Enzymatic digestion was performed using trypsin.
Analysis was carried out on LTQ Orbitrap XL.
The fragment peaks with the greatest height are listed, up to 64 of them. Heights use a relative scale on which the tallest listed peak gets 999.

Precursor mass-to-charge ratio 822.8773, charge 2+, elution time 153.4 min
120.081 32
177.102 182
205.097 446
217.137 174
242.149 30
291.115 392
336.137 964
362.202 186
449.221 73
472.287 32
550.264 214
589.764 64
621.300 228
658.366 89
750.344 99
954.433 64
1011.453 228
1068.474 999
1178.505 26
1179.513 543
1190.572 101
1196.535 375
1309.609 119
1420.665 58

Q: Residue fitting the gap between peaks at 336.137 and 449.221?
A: Gap: 113.084 | Match: leucine or isoleucine (L/I) | Residue mass: 113.084

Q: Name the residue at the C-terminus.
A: K = lysine.

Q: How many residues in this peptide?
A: Its length is 16 residues.

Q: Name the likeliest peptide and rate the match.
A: {"GFMIQGGGFEAGMSQK": "99%"}

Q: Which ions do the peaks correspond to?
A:
immonium F	120.081
a2	177.102
b2	205.097
IQ internal	242.149
b3	336.137
y3	362.202
b4	449.221
y5	550.264
y12-H2O^2	589.764
y6	621.300
y7	750.344
y9	954.433
y10	1011.453
y11	1068.474
y12-NH3	1179.513
y12	1196.535
y13	1309.609

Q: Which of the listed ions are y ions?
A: y3, y5, y6, y7, y9, y10, y11, y12 and y13.

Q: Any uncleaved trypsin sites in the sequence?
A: None.

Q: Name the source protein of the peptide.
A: Peptidyl-prolyl cis-trans isomerase (ppiB, Q88IU6), residues 49 to 64.